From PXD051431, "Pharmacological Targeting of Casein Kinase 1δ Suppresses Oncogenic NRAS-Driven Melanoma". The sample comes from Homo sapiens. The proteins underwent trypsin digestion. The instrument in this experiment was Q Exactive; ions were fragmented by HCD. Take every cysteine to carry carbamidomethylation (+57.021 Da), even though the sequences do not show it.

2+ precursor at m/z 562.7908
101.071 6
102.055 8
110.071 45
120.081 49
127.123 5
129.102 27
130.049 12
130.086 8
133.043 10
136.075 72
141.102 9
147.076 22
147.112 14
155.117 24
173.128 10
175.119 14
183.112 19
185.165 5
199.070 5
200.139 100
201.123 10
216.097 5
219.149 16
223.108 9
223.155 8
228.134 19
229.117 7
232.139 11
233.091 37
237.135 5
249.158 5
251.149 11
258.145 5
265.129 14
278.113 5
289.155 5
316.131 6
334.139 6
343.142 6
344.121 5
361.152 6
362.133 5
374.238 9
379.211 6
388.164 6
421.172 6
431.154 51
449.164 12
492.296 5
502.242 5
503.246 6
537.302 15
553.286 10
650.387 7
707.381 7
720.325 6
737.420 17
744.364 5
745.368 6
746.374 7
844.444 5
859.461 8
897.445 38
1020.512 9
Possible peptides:
1) NICSIYNLK | 99%
PTMs: only the fixed ones
Elemental formula: C49H81N13O15S
Theoretical neutral mass: 1123.5696 Da
Mass error: -2.3 ppm
Share of listed intensity explained: 39%
Backbone bonds with an ion: 6 of 8
Neutral mass: 1123.567 Da
Cleavage: one end was not made by the enzyme
Assigned peaks: 147.112 (y1 +K), 374.238 (y3 +NL), 537.302 (y4 +Y), 650.387 (y5 +I), 737.420 (y6 +S), 897.445 (y7 +C), 228.134 (b2 +NI), 388.164 (b3 +C), 129.102 (y1-H2O), 130.086 (y1-NH3), 200.139 (a2), 343.142 (internal-ICS-H2O), 361.152 (internal-ICS), 133.043 (imm C(cam)), 136.075 (imm Y)